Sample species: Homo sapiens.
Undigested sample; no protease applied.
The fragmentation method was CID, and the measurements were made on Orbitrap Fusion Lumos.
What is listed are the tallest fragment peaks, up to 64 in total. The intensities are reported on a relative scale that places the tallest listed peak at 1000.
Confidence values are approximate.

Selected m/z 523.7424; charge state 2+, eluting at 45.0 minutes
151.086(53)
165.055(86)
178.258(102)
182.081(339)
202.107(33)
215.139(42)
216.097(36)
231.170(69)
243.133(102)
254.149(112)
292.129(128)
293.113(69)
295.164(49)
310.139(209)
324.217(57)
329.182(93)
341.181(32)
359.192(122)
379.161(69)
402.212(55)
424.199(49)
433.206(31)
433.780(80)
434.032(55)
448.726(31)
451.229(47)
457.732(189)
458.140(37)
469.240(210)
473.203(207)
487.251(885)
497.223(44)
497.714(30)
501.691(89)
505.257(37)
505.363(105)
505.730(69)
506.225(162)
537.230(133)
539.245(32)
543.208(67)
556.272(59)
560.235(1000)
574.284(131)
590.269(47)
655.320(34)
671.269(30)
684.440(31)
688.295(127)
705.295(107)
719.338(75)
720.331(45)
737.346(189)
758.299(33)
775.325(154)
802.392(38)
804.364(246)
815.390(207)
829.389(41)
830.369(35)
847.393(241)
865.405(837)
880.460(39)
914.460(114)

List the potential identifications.
GTLSQSYQY
How sure: 0.99

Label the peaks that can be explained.
182.08 -> y1, 215.14 -> internal TL, 216.10 -> internal SQ, 254.15 -> b3-H2O, 292.13 -> y2-H2O, 293.11 -> y2-NH3, 310.14 -> y2, 329.18 -> internal LSQ, 341.18 -> b4-H2O, 359.19 -> b4, 379.16 -> internal QSY, 469.24 -> b5-H2O, 473.20 -> y3, 487.25 -> b5, 543.21 -> y4-NH3, 556.27 -> b6-H2O, 560.24 -> y4, 574.28 -> b6, 671.27 -> y5-NH3, 688.30 -> y5, 719.34 -> b7-H2O, 737.35 -> b7, 758.30 -> y6-NH3, 775.33 -> y6, 847.39 -> b8-H2O, 865.41 -> b8

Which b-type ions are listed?
b4, b5, b6, b7 and b8.

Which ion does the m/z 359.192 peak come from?
m/z 359.192 is assigned as b4, that is, the first 4 residues (GTLS), charge 1+.

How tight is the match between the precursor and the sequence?
-1.3 ppm, based on a calculated m/z of 523.7431.

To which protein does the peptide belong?
Protocadherin beta-15 (PCDHB15, Q9Y5E8), residues 743 to 751 (other genes whose proteins hold it: 9).